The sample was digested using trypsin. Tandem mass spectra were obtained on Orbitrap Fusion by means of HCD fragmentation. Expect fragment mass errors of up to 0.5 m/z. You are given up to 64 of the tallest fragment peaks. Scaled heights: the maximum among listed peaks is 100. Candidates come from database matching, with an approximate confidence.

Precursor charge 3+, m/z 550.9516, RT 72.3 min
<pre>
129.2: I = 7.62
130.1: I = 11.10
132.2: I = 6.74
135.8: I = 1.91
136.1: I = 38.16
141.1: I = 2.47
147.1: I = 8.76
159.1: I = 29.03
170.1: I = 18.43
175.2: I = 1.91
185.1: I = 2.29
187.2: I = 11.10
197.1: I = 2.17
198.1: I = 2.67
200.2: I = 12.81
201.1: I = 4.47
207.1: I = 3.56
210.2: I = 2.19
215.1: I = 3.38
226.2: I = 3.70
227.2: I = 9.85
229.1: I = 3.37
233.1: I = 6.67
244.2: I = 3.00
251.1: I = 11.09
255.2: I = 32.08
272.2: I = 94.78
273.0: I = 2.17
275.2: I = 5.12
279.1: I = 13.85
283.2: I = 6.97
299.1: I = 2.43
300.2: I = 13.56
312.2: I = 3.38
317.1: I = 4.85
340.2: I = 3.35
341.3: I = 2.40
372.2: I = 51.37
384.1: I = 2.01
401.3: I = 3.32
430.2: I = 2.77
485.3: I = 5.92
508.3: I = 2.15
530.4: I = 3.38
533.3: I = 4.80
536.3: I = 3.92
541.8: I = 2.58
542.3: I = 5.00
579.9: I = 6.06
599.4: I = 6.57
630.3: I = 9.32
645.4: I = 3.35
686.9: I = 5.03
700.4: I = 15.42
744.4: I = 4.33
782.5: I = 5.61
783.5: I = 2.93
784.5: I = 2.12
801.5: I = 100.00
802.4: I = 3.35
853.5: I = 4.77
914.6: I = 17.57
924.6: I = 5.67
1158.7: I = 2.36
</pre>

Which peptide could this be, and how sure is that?
YDLTSFAAHDALAKK
Match probability: 0.99

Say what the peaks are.
136.1 is imm Y, 279.1 is b2, 130.1 is y1-NH3, 251.1 is a2, 630.3 is y12++, 147.1 is y1, 579.9 is y11++, 924.6 is y9, 782.5 is y7, 275.2 is y2, 686.9 is y13++, 853.5 is y8, 536.3 is y10++, 530.4 is y5, 645.4 is y6, 783.5 is y7 isotope, 1158.7 is y11

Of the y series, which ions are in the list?
y1, y2, y5, y6, y7, y8, y9, y10, y11, y12 and y13.

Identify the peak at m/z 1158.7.
The ion observed at m/z 1158.7 is y11. It represents the last 11 residues (SFAAHDALAKK), charge 1+.

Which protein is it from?
Uncharacterized protein (AB1Y20_009329, A0AB34K0E6), residues 101 to 115.

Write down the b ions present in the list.
b2.